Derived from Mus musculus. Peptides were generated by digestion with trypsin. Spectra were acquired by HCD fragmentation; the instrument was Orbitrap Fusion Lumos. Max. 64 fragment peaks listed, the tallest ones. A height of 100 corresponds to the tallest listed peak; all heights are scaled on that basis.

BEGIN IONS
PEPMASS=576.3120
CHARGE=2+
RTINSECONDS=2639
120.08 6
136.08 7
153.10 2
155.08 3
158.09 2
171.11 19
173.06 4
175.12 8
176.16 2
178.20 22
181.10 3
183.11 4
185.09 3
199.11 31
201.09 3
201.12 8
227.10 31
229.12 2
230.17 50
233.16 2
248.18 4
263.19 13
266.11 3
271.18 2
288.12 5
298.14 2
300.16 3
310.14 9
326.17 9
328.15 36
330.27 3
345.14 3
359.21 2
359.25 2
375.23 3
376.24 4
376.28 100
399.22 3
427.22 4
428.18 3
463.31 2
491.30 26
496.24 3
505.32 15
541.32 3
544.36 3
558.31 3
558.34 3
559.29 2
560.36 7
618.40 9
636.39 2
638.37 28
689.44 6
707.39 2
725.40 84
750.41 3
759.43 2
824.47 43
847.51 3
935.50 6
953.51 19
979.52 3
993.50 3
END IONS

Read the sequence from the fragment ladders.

The precursor ion at m/z 576.3120 carries charge 2+, so its neutral mass is 1150.609 Da.

y series, C-terminal end first, starting from the mass of water plus a proton (19.018):
y1 376.28: +357.26 = K(+229.16)
y2 491.30: +115.02 = D
y3 638.37: +147.07 = F
y4 725.40: +87.03 = S
y5 824.47: +99.07 = V
y6 953.51: +129.04 = E
Subtract the last y ion from the whole peptide (MH+): 198.11 = a gap that could be P + T

Here is the b series, read from the N-terminus and starting from a proton (1.007):
b2 199.11: +198.10 = a gap that could be P + T
b3 328.15: +129.04 = E
b4 427.22: +99.07 = V

Partial sequence: [198.10 Da]EVSFDK[+229.1629].

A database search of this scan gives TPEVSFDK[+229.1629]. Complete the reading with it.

Gap 198.10 -> TP (198.100)
Peptide mass: 1150.607 Da (calculated).

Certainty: firm
Labelled peaks: 120.08 (imm F), 171.11 (a2+), 181.10 (b2-H2O+), 199.11 (b2+), 201.12 (int(EV-CO)), 227.10 (int(PE)), 229.12 (int(EV)), 230.17 (tag ion), 300.16 (a3+), 310.14 (b3-H2O+), 326.17 (int(PEV)), 328.15 (b3+), 359.25 (y1-NH3+), 376.28 (y1+), 399.22 (a4+), 427.22 (b4+), 491.30 (y2+), 496.24 (b5-H2O+), 638.37 (y3+), 707.39 (y4-H2O+), 725.40 (y4+), 824.47 (y5+), 935.50 (y6-H2O+), 953.51 (y6+)